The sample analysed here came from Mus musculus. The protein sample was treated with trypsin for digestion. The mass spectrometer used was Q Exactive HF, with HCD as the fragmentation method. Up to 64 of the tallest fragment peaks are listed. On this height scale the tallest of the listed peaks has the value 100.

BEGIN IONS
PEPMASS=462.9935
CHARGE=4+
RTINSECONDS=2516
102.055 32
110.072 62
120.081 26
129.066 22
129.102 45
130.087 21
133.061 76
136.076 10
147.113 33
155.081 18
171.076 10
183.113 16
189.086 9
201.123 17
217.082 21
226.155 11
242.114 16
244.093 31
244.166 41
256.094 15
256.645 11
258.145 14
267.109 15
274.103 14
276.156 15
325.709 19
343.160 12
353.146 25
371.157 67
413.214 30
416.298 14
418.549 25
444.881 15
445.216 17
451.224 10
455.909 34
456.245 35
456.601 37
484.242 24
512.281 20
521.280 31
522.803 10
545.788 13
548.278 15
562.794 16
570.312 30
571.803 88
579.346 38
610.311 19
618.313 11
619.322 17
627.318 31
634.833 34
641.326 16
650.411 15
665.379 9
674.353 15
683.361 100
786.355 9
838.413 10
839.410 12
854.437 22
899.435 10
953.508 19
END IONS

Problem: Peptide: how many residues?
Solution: Number of residues: 17.

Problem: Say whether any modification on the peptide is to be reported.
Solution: None.

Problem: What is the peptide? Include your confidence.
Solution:
  PGSELPEGRATIEVHEK (99%)

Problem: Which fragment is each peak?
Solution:
y12++: 683.361
b4: 371.157
imm(H): 110.072
y1-H2O: 129.102
a5: 456.245
y11++: 634.833
y12+++: 455.909
y1: 147.113
imm(E): 102.055
y3: 413.214
y10++: 570.312
b4-H2O: 353.146
b5: 484.242
y1-NH3: 130.087
y4: 512.281
b2: 155.081
b3: 242.114
y5: 641.326
b11++: 548.278
y12-H2O++: 674.353
int. GSE-H2O: 256.094
y2: 276.156
int. GSE: 274.103
y2-H2O: 258.145
a4: 343.160
y4++: 256.645